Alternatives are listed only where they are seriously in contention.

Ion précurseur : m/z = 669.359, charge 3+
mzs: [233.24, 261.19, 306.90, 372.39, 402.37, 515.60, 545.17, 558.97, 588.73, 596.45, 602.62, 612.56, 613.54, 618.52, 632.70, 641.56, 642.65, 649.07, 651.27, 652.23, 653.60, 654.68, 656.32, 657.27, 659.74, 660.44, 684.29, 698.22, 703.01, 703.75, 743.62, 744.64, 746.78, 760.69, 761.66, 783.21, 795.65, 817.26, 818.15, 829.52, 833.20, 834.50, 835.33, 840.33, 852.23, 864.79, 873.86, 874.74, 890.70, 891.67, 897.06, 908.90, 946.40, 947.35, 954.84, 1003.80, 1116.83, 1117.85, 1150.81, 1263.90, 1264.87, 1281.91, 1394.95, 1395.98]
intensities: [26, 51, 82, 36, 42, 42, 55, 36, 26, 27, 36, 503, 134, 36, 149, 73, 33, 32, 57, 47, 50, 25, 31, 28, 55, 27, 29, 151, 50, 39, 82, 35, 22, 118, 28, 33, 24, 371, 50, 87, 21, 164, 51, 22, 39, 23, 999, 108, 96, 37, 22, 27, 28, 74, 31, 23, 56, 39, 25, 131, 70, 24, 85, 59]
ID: LFIIDYHDVFMPLINR (99%)
Mods: none | Calculated monoisotopic mass: 2005.0495 Da | Share of listed intensity explained: 68% | Backbone bonds with an ion: 10 of 15 | Observed mass: 2005.055 Da | Order not fixed by the main ion series: Y6-V9, I14-R16
Peak annotations:
- 402.37: y3
- 515.60: y4
- 612.56: y5
- 306.90: y5 2+
- 743.62: y6
- 890.70: y7
- 703.01: y11 2+
- 760.69: y12 2+
- 817.26: y13 2+
- 873.86: y14 2+
- 947.35: y15 2+
- 602.62: b5
- 1116.83: b9
- 558.97: b9 2+
- 1263.90: b10
- 632.70: b10 2+
- 1394.95: b11
- 698.22: b11 2+
- 746.78: b12 2+
- 613.54: y5 iso1
- 744.64: y6 iso1
- 891.67: y7 iso1
- 1117.85: b9 iso1
- 1264.87: b10 iso1
- 1395.98: b11 iso1

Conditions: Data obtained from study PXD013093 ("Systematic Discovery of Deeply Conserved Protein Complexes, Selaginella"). The sample analysed here came from Selaginella moellendorffii. Sample details: run type: fraction series; material: green tissue; extract: native protein extract, size exclusion chromatography; fraction: SEC fraction 23. enzyme=trypsin. Acquisition instrument: Orbitrap Fusion Lumos. The fragment scans are low resolution (about ±0.5 m/z).